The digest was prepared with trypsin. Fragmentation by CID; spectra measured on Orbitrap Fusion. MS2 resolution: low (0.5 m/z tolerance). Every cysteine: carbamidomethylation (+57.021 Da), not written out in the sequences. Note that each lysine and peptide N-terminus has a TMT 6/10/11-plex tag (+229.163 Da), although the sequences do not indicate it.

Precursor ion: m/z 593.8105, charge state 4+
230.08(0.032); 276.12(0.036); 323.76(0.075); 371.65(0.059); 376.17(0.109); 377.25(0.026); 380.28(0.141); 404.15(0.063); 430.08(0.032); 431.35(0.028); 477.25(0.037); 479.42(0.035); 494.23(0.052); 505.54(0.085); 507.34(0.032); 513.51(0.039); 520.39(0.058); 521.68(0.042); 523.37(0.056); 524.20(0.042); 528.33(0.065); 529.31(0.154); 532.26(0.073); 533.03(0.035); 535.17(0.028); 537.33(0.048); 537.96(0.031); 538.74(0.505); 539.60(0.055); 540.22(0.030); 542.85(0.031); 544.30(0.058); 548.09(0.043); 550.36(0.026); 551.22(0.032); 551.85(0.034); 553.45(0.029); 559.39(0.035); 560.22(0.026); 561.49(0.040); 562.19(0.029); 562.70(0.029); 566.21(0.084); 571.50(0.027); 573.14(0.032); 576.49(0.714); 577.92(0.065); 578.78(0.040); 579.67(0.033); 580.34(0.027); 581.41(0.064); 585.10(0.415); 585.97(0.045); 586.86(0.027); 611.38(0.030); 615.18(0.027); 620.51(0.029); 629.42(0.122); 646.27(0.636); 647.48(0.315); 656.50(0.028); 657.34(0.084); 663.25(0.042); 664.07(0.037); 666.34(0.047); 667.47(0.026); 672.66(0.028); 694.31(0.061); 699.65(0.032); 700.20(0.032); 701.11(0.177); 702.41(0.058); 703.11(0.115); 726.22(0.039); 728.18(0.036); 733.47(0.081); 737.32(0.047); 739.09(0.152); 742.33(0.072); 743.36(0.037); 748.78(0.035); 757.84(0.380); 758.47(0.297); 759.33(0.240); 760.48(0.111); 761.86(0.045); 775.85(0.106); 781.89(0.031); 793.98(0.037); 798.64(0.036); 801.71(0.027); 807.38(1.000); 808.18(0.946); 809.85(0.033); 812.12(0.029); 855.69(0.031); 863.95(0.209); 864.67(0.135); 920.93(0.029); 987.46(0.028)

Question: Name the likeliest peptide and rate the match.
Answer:
  SSFADILNHADNVINQQTR (secure, 99%)

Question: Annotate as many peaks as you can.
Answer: {"b13++": 807.38, "y5": 646.27, "b12++": 757.84, "b14++": 863.95, "b11++": 701.11, "y6++": 380.28, "y5-NH3": 629.42, "a2": 376.17, "y17+++": 657.34, "y4": 532.26, "b5": 737.32, "b3": 551.22}

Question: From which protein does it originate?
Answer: Soluble pyridine nucleotide transhydrogenase (sthA, Q8X727), residues 81 to 99.